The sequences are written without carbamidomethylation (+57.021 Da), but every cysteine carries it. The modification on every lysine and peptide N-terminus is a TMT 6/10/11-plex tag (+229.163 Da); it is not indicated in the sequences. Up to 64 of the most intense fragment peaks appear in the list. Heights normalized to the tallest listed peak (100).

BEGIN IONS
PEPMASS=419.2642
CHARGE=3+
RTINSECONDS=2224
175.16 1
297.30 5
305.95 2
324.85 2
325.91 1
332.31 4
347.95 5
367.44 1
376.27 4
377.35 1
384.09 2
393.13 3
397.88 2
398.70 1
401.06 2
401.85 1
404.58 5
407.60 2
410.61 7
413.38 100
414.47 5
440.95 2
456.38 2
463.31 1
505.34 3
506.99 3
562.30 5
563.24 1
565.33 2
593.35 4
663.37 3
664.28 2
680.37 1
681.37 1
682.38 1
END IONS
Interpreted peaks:
parent-H2O^3 413.38
b4^2 347.95
y3 562.30
b3^2 297.30
b3 593.35
y4^2 332.31
y4 663.37
y2 505.34
a3 565.33
b6^2 440.95
y3 13C 563.24
First choice: IIHTGEK
Confidence: toss-up, 60%
Competing matches: LIHTGEK (long shot, 20%); LLHTGEK (long shot, 20%)
These differ only by I and L, which have the same mass.

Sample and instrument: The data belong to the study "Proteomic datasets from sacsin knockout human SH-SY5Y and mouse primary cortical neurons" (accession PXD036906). Species sampled: Mus musculus. Protease used: trypsin. Spectra were acquired by CID fragmentation. Fragment m/z values are accurate only to about 0.5.